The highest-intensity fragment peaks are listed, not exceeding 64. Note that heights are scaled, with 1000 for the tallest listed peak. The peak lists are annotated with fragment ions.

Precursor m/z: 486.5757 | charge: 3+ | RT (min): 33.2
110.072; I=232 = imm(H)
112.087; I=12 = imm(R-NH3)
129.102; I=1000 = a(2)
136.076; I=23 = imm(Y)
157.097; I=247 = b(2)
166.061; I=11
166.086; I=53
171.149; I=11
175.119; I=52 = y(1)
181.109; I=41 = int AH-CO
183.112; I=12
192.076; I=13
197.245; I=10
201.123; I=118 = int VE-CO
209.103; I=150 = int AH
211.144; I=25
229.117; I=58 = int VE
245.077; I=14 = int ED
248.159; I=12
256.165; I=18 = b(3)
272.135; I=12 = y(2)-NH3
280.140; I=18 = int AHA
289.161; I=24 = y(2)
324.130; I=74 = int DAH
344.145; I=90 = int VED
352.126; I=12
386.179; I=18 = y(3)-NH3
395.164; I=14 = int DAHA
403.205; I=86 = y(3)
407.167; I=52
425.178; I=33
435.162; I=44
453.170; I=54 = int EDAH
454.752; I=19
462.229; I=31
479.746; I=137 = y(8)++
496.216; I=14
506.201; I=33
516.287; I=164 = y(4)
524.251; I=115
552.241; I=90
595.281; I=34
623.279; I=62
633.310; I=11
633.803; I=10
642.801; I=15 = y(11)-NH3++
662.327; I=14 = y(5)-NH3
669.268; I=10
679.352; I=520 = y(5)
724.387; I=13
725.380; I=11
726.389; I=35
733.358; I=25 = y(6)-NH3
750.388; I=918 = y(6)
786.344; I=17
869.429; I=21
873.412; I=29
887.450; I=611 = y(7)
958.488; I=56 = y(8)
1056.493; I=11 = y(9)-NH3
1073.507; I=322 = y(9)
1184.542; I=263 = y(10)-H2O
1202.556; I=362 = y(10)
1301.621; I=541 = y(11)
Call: GVVEDAHAYLNNR
Match confidence: confident, 99%
PTMs: none
Monoisotopic mass: 1456.7059 Da
Mass error: -0.4 ppm
Protein match: Cryptic loci regulator 2 C-terminal domain-containing protein (SMACR_04774, A0A8S9A445)
Protein positions: 374-386
Neutral mass: 1456.705 Da
Order not shown by the fragments: G1-V2

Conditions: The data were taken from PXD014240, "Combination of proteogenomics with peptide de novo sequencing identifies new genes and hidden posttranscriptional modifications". The sample was taken from Sordaria macrospora. Sample conditions: strain: R19027 (wild type); genotype: wild type; genome: PRJNA391581; material: mycelium; time: 7 days; medium: BMM liquid medium; method: trypsin digestion, pH 8. Proteolysis: trypsin.